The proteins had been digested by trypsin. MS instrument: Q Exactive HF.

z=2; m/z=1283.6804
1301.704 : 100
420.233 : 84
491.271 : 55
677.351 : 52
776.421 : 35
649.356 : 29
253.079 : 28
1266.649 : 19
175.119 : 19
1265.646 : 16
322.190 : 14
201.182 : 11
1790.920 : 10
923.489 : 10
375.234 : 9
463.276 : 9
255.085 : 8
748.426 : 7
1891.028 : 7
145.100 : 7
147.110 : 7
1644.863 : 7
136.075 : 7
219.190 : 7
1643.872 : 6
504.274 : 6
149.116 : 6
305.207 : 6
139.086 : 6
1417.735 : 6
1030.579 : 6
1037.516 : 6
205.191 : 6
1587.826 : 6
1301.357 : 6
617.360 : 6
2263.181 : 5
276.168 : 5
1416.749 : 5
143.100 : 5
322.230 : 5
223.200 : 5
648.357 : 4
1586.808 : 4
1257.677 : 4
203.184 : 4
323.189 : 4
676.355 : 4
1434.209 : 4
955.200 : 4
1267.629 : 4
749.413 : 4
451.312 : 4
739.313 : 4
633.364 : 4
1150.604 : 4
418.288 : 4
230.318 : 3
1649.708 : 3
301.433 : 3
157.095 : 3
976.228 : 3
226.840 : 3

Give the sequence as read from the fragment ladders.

For precursor m/z 1283.6804 and charge 2+: neutral mass 2565.346 Da.

y-ion ladder, read starting at the C-terminus, from H2O plus a proton (19.018):
y1 175.119: +156.101 = R
y2 276.168: +101.049 = T
y3 375.234: +99.066 = V
y4 504.274: +129.040 = E
y5 617.360: +113.086 = L/I
y ion 1030.579: +413.219 = residues left unassigned
y ion 1301.704: +271.125 = a gap that could be D + R
y ion 1416.749: +115.045 = D
y ion 1643.872: +227.123 = a gap that could be A + R, or L/I + N, or Q + V
Mass difference, last y ion to MH+: 922.48 = residues left unassigned

Start at 1.007 (a proton) and follow the b series from the N-terminus:
b1 420.233: +419.226 = D with the terminal +304.21
b2 491.271: +71.038 = A
b3 677.351: +186.080 = W
b4 776.421: +99.070 = V
b5 923.489: +147.068 = F
b ion 1037.516: +114.027 = a mass that would fit N, or G + G
b ion 1150.604: +113.088 = L/I
b ion 1265.646: +115.042 = D

So far the sequence reads [iTRAQ8plex]-DAWVF<114.027>LD<271.125><413.219>LEVTR, with masses in place of the unread parts. Each L may be isoleucine.

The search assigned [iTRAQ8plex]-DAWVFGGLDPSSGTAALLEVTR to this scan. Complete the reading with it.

Gap 114.027 -> GG (114.043)
Gap 271.125 -> PSS (271.117)
Gap 413.219 -> GTAAL (413.227)
Total: 2565.338 Da calculated, 2565.346 Da from the precursor.

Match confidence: 0.99
Identified fragments:
ion	m/z
y1 +R	175.119
y2 +T	276.168
y3 +V	375.234
y4 +E	504.274
y5 +L	617.360
y10	1030.579
y13 +PSS	1301.704
y14 +D	1416.749
y16 +GL	1586.808
y17 +G	1643.872
y18 +F	1790.920
b1 +[iTRAQ8plex]-D	420.233
b2 +A	491.271
b3 +W	677.351
b4 +V	776.421
b5 +F	923.489
b7 +GG	1037.516
b8 +L	1150.604
b9 +D	1265.646
a2	463.276
a3	649.356
a4	748.426
b9 isotope	1266.649
y17 isotope	1644.863